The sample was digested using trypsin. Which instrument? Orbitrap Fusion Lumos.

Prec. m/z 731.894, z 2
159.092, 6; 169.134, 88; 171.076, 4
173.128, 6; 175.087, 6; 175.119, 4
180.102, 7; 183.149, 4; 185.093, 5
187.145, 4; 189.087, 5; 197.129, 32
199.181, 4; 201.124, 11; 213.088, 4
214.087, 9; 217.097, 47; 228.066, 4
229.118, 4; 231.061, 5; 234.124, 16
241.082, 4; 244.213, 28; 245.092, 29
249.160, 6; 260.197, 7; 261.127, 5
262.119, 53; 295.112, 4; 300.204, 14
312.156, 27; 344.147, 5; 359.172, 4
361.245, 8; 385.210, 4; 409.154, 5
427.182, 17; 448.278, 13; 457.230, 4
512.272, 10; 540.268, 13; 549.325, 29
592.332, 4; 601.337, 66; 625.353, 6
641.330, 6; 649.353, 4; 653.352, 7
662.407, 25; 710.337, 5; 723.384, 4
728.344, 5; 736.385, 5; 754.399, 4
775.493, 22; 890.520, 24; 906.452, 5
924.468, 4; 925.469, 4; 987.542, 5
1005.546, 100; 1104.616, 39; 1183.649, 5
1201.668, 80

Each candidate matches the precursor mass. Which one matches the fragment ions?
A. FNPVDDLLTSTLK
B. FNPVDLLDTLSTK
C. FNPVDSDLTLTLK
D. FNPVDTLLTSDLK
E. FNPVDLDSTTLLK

Answer: A, FNPVDDLLTSTLK. b and y ions matched in the spectrum: 13 for A, 9 for B, 9 for C, 8 for D and 9 for E.

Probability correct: 99%
Peak labels:
- 1005.546: y9
- 169.134: internal-PV-CO
- 1201.668: y11
- 601.337: y11^2
- 262.119: b2
- 1104.616: y10
- 197.129: internal-PV
- 245.092: b2-NH3
- 549.325: y5
- 312.156: internal-PVD
- 662.407: y6
- 890.520: y8
- 775.493: y7
- 427.182: internal-PVDD
- 234.124: a2
- 540.268: internal-PVDDL
- 448.278: y4
- 201.124: internal-DL-CO
- 361.245: y3
- 653.352: internal-PVDDLL
- 260.197: y2
- 987.542: y9-H2O
- 231.061: internal-DD
- 344.147: internal-DDL
- 189.087: internal-TS
- 1183.649: y11-H2O
- 359.172: b3
- 457.230: internal-DDLL
- 592.332: y11-H2O^2
- 229.118: internal-DL
- 723.384: prec-NH3^2
- 171.076: internal-TS-H2O
- 649.353: y12-H2O^2